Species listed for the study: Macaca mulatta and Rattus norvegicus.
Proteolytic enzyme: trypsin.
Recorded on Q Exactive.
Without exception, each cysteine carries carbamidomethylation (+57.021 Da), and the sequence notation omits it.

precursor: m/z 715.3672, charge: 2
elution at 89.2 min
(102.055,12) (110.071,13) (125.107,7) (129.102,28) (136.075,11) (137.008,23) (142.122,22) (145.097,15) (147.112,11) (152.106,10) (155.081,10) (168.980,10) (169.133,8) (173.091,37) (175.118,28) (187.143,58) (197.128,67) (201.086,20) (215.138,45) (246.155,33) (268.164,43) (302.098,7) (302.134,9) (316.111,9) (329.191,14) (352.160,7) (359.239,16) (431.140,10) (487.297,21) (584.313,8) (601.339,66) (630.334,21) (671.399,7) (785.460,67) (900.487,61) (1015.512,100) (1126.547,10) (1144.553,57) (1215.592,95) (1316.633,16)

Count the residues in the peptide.
Its length is 13 residues.

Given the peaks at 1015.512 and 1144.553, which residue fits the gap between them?
Difference 129.041, in line with glutamate (E) (residue mass 129.043).

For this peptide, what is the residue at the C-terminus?
Residue: arginine (R).

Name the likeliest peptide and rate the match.
LTAEDDALNQIAR (prob. 99%)

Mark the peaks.
immonium E (102.055) | TA-28 internal (145.097) | TA-18 internal (155.081) | TA internal (173.091) | y1 (175.118) | a2 (187.143) | b2-18 (197.128) | AE internal (201.086) | b2 (215.138) | y2 (246.155) | b3-18 (268.164) | DDA internal (302.098) | TAE internal (302.134) | AED internal (316.111) | y3 (359.239) | AEDD internal (431.140) | y4 (487.297) | y5-17 (584.313) | y5 (601.339) | y7 (785.460) | y8 (900.487) | y9 (1015.512) | y10-18 (1126.547) | y10 (1144.553) | y11 (1215.592) | y12 (1316.633)

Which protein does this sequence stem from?
LRR binding FLII interacting protein 1 (Lrrfip1, A0ABK0M8G1, Rattus norvegicus), residues 19 to 31.

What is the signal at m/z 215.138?
That peak, m/z 215.138, is b2: the first 2 residues (LT), charge 1+.

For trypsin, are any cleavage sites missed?
None were missed.